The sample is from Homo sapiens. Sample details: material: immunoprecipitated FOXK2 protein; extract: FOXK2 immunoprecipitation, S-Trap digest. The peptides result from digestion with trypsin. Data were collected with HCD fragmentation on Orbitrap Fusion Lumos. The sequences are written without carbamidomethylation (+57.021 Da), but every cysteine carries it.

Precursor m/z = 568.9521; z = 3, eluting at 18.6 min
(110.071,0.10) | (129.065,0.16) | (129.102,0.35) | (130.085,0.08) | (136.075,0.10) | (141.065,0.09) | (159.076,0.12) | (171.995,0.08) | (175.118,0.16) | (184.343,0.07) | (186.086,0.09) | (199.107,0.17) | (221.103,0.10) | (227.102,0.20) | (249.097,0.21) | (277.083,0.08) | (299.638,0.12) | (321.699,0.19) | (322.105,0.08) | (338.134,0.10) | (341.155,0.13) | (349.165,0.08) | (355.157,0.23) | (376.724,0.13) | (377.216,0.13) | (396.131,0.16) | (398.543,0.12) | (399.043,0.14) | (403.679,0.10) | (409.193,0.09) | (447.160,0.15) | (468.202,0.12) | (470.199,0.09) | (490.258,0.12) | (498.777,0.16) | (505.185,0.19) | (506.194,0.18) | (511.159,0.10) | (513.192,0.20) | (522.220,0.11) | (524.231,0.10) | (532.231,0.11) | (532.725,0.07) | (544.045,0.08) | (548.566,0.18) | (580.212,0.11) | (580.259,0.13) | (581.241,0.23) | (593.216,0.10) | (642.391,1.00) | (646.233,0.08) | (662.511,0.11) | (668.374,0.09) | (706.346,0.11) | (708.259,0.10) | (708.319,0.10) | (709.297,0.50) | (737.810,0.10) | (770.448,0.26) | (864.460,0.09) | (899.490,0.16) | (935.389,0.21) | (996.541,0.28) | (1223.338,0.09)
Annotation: 175.118 y1+ +R; 642.391 y5+; 321.699 y5++; 770.448 y6+ +Q; 899.490 y7+ +E; 996.541 y8+ +P; 498.777 y8++; 706.346 y12++; 409.193 b3+ +RHN(+0.98); 581.241 b5+ +GD; 709.297 b6+ +Q; 355.157 b6++; 403.679 b7++ +P; 935.389 b8+ +E; 468.202 b8++; 532.231 b9++ +Q; 376.724 y6-H2O++; 377.216 y6-NH3++; 490.258 y8-NH3++; 199.107 PE-CO internal; 227.102 PE internal; 110.071 imm H
Sequence: RHN(+0.98)GDQPEQPELKR (confidence 0.98)
Chemical formula: C70H113N25O25 | Calculated monoisotopic mass: 1703.8339 Da | Precursor error: +0.3 ppm | Cleavages seen: 8 of 13 | From protein: Forkhead box protein K2 (FOXK2, Q01167) | Protein's organism: Homo sapiens | Observed mass: 1703.834 Da | Stretches of unproven order: R1-H2, G4-D5, P10-K13